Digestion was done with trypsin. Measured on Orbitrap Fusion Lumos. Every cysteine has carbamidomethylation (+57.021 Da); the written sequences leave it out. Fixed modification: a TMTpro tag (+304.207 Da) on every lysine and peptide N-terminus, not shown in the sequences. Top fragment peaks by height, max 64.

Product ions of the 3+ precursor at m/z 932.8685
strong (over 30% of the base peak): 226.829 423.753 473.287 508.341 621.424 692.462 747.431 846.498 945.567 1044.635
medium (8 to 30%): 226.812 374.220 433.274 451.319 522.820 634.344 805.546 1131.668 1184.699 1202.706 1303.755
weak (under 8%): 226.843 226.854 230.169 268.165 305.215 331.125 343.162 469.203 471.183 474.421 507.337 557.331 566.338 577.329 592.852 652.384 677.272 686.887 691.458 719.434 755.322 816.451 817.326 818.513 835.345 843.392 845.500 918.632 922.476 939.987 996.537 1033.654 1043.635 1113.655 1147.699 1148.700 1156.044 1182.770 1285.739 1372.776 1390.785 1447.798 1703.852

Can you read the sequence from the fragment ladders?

Precursor neutral mass is 2795.584 Da (m/z 932.8685, charge state 3+).

From the C-terminus, the y series, with water plus one proton (19.018) as its origin:
y1 451.319: +432.301 = K(+304.21)
y2 508.341: +57.022 = G
y3 621.424: +113.083 = L/I
y4 692.462: +71.038 = A
y5 805.546: +113.084 = L/I
y6 918.632: +113.086 = L/I
y7 1033.654: +115.022 = D
y8 1147.699: +114.045 = N
Intact peptide (MH+) less the final y ion: 1648.89 = residues not identified by this step

b fragments, read from the N-terminus, starting with one proton (1.007):
b1 433.274: +432.267 = Q with the terminal +304.21
b3 577.329: +144.055 = a gap consistent with G + S
b4 634.344: +57.015 = G
b5 747.431: +113.087 = L/I
b6 846.498: +99.067 = V
b7 945.567: +99.069 = V
b8 1044.635: +99.068 = V
b9 1131.668: +87.033 = S
b10 1202.706: +71.038 = A
b11 1303.755: +101.049 = T
b12 1390.785: +87.030 = S
b13 1447.798: +57.013 = G

Across the two ladders, b 1447.798 to the complement of y 1147.699: 202.10 = a mass that would fit T + T

Together the steps give Q[144.055 Da]GLVVVSATSG[202.10 Da]NDLLALGK, with each open stretch written as its mass. Read L as L or I.

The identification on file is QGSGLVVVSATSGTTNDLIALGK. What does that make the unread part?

144.055: GS, 144.053 by calculation
202.10: TT, 202.095 by calculation
Total: 2795.589 Da calculated, 2795.584 Da from the precursor.

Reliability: very strong, 99%
Fragment matches:
305.215 tag ion
331.125 TND internal
343.162 NDL internal
433.274 b(1)
451.319 y(1)
508.341 y(2)
577.329 b(3)
621.424 y(3)
634.344 b(4)
692.462 y(4)
719.434 a(5)
747.431 b(5)
805.546 y(5)
846.498 b(6)
918.632 y(6)
945.567 b(7)
1033.654 y(7)
1044.635 b(8)
1113.655 b(9)-18
1131.668 b(9)
1147.699 y(8)
1148.700 y(8) M+1
1184.699 b(10)-18
1202.706 b(10)
1285.739 b(11)-18
1303.755 b(11)
1372.776 b(12)-18
1390.785 b(12)
1447.798 b(13)